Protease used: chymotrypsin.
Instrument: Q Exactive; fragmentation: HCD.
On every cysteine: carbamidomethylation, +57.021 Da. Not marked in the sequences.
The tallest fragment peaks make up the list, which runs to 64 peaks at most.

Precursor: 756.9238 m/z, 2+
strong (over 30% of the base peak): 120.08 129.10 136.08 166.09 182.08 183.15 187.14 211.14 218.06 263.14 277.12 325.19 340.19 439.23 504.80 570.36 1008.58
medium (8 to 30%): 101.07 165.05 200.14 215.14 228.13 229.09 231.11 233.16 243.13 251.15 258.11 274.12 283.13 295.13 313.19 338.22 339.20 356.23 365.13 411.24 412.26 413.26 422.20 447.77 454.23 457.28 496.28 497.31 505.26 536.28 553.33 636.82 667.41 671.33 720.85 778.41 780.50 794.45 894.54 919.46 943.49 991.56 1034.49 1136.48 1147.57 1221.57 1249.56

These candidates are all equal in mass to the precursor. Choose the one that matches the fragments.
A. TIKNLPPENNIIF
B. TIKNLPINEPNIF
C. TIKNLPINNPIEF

C, that is, TIKNLPINNPIEF.

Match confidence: 0.99
Fragment assignments:
- 120.08: imm(F)
- 166.09: y1
- 187.14: a2
- 215.14: b2
- 277.12: y2-H2O
- 295.13: y2
- 325.19: int. NLP
- 340.19: int. PIE
- 356.23: int. IKN
- 439.23: int. PINN
- 447.77: b8^2+
- 454.23: int. NPIE
- 457.28: b4
- 496.28: b9-NH3^2+
- 504.80: b9^2+
- 505.26: y4
- 536.28: int. PINNP
- 570.36: b5
- 667.41: b6
- 780.50: b7
- 894.54: b8
- 943.49: y8
- 991.56: b9-NH3
- 1008.58: b9